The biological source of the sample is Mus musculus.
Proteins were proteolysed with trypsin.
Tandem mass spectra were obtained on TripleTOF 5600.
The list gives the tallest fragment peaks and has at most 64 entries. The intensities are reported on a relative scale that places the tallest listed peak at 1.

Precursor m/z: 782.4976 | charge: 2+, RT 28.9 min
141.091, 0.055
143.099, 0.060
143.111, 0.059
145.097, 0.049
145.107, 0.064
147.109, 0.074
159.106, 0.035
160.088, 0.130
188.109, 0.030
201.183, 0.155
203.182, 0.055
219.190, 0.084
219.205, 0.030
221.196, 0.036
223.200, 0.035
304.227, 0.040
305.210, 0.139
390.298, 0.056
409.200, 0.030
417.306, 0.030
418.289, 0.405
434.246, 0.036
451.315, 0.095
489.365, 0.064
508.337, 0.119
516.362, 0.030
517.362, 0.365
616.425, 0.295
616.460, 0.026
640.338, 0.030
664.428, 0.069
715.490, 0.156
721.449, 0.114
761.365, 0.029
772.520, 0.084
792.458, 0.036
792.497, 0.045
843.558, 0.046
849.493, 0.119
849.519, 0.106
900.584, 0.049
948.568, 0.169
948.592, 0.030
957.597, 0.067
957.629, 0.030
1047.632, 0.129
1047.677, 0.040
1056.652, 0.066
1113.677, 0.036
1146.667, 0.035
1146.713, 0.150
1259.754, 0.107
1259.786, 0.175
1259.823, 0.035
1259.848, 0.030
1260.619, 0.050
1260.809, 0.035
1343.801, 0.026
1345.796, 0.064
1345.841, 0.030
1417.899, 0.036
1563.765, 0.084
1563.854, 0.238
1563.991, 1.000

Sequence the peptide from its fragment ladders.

Precursor: m/z 782.4976; charge: 2+; neutral mass: 1562.981 Da.

From the C-terminus, the y series, with water plus one proton (19.018) as its origin:
y1 451.315: +432.297 = K(+304.21)
y2 508.337: +57.022 = G
y? 664.428: +156.091 = a gap consistent with R, or G + V
y? 721.449: +57.021 = G
y? 792.497: +71.048 = A
y? 849.519: +57.022 = G
y? 948.568: +99.049 = V
y? 1047.632: +99.064 = V
y? 1146.713: +99.081 = V
From the last y ion to the whole peptide (MH+): 417.27 = L/I with the terminal +304.21

Series: b; read from: N-terminus; start: a proton (1.007):
b1 418.289: +417.282 = L/I with the terminal +304.21
b2 517.362: +99.073 = V
b3 616.425: +99.063 = V
b4 715.490: +99.065 = V
b5 772.520: +57.030 = G
b6 843.558: +71.038 = A
b7 900.584: +57.026 = G
b8 957.597: +57.013 = G
b9 1056.652: +99.055 = V
b10 1113.677: +57.025 = G
Beyond the last b ion, up to the whole peptide (MH+, less water): 432.30 = K(+304.21)

Matched to (itraq8)-LVVVGAGGVGK(itraq8), 1562.997 Da calc. The mass differences alone cannot distinguish L from I.

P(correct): 99%
Matched peaks: tag ion at 305.21 | a1 at 390.30 | b1 at 418.29 | y1 at 451.32 | a2 at 489.37 | y2 at 508.34 | b2 at 517.36 | b3 at 616.43 | y4 at 664.43 | b4 at 715.49 | y5 at 721.45 | b5 at 772.52 | y6 at 792.50 | b6 at 843.56 | y7 at 849.52 | b7 at 900.58 | y8 at 948.57 | b8 at 957.60 | y9 at 1047.63 | b9 at 1056.65 | b10 at 1113.68 | y10 at 1146.71 | parent at 1563.99